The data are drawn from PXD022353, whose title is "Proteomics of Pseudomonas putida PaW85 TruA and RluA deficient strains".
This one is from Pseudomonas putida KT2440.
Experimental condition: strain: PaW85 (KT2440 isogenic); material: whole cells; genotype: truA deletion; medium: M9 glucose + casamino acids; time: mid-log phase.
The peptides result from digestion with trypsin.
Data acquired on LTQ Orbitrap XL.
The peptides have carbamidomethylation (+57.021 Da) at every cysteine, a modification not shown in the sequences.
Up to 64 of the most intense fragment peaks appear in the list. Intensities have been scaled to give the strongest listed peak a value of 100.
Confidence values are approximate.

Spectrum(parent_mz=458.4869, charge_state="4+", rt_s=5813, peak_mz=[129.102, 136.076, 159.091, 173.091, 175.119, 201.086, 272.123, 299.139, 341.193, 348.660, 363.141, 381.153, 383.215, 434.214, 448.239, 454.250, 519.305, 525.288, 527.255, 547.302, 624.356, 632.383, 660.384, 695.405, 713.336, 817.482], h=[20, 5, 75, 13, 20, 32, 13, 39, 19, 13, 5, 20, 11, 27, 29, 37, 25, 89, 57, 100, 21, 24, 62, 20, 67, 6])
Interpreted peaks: 175.12 [y1+ +R] | 383.22 [y3+ +AH] | 454.25 [y4+ +A] | 525.29 [y5+ +A] | 624.36 [y6+ +V] | 448.24 [y9++ +AEA] | 381.15 [b3+ +ENH] | 363.14 [b3-H2O+] | 272.12 [AEA internal]
Candidate peptides:
1. ENHIAASGGVAEAVAAAHR (strong)
Modifications: none; Elemental formula: C76H123N27O26; Calculated monoisotopic mass: 1829.9133 Da; Matched intensity: 29%; Bonds covered: 7 of 18; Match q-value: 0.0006; Protein: Probable nicotinate-nucleotide pyrophosphorylase [carboxylating] (nadC, Q88PR1); Location: 171-189; Taxon: Pseudomonas putida; Order taken from the database: E1-H3, I4-V10, A11-A13, A17-H18